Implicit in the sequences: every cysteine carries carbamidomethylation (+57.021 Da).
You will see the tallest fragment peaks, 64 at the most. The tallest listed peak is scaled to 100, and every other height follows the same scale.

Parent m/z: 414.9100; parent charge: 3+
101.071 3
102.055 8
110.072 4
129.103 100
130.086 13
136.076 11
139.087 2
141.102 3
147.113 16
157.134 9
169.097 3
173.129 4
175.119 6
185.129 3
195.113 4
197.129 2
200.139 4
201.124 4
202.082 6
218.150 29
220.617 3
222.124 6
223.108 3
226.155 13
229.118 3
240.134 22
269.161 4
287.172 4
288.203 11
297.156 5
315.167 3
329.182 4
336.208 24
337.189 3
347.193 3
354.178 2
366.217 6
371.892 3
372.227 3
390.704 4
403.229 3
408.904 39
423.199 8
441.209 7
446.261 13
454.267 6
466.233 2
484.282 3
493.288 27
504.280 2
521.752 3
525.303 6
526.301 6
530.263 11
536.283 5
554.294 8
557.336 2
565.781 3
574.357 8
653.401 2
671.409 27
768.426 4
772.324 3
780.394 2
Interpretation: EKGGSLPKVEAK (prob. 90%)
Modifications: none; Elemental formula: C54H95N15O18; Mass error: +8.2 ppm; Intensity explained: 74%; Protein's organism: Homo sapiens; Precursor neutral mass: 1241.708 Da; Residues whose order the peaks leave open: G4-L6
Annotated peaks:
m/z 129.10: y1-H2O+
m/z 408.90: p-H2O+++
m/z 218.15: y2+
m/z 671.41: y6+
m/z 493.29: y10++
m/z 336.21: y6++
m/z 240.13: b2-H2O+
m/z 147.11: y1+
m/z 226.16: PK internal
m/z 130.09: y1-NH3+
m/z 446.26: y4+
m/z 102.06: a1+
m/z 574.36: y5+
m/z 554.29: b6-H2O+
m/z 441.21: b5-H2O+
m/z 525.30: PKVEA internal
m/z 202.08: GGS internal
m/z 454.27: PKVE internal
m/z 297.16: b3-H2O+
m/z 329.18: y3-H2O+
m/z 200.14: y2-H2O+
m/z 287.17: a3+
m/z 201.12: y2-NH3+
m/z 347.19: y3+
m/z 372.23: y11+++ M+1
m/z 315.17: b3+
m/z 229.12: VE internal
m/z 371.89: y11+++
m/z 484.28: y10-H2O++
m/z 354.18: b4-H2O+
m/z 653.40: y6-H2O+
m/z 557.34: y11++
m/z 504.28: b10-H2O++

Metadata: Sample origin: Homo sapiens. Recorded for this sample: strain: K562; material: nuclear fraction; extract: total protein; method: nanoLC-MS/MS Q Exactive Plus, data-dependent. Fragmentation method: HCD.